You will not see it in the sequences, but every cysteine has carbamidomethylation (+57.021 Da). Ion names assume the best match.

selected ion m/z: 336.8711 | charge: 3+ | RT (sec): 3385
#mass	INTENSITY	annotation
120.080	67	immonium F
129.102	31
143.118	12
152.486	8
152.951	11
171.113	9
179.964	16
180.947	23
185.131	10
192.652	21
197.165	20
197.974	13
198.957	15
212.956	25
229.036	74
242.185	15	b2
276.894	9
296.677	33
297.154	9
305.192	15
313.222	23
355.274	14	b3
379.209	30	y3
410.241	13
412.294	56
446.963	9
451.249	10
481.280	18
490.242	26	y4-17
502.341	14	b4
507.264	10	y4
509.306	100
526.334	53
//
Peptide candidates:
- KLLFQGFR | 95%
Mods: none; Molecular formula: C49H77N13O10; Explained intensity: 22%; Cleavages seen: 4 of 7; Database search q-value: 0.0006; Source protein: Serine/threonine-protein kinase B-raf (BRAF, P15056); Taxon: Homo sapiens; Observed mass: 1007.591 Da; Order not fixed by the main ion series: K1-L2, G6-R8

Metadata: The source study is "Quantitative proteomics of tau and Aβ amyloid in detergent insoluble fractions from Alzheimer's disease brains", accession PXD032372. The sample is from Homo sapiens. Conditions of this sample: material: frontal cortex; clinical group: Alzheimer's disease. Proteins were cut into peptides with trypsin. Setup: Orbitrap Eclipse, HCD.